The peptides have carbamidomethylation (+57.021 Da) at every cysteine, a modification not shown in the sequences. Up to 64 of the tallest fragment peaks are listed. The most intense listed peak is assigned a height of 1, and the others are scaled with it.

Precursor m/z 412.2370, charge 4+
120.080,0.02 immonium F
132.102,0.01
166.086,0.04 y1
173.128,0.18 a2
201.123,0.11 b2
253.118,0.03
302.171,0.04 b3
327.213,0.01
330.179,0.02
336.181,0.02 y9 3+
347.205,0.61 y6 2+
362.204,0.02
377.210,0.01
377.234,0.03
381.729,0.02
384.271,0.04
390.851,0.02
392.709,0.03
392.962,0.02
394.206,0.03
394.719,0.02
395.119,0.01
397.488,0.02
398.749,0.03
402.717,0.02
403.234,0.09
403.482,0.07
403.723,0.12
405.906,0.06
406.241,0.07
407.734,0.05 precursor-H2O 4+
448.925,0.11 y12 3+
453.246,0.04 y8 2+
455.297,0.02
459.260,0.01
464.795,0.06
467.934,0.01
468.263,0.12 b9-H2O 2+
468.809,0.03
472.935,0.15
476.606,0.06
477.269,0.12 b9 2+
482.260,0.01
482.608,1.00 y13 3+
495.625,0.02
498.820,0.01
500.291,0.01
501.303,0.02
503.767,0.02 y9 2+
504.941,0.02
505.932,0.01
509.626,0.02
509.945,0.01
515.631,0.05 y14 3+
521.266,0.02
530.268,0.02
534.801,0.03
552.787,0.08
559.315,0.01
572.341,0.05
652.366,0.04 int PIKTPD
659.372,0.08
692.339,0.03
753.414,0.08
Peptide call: TVTPIKTPDGRVSKF (prob. 99%)
Modified residues: none
Molecular formula: C74H124N20O22
Precursor error: -0.6 ppm
Share of listed intensity explained: 61%
Cleavages seen: 7 of 14
Protein match: Phototropin (PHOT, Q8LPD9)
Position in protein: 102-116
Taxon: Chlamydomonas reinhardtii
Observed mass: 1644.919 Da
Residues the ladder does not order: P4-K6, P8-D9, G10-K14

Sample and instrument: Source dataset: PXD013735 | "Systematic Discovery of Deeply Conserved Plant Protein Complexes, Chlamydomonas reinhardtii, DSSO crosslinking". The sample was taken from Chlamydomonas reinhardtii. Experimental condition: run type: fraction series; strain: UTEX 90; material: whole-cell native extract; treatment: DSSO crosslinking (0.5 mM, 1 hour); extract: size exclusion chromatography fraction of native extract; fraction: SEC fraction 16. The proteins underwent chymotrypsin digestion. MS instrument: Orbitrap Fusion Lumos | fragmentation: CID.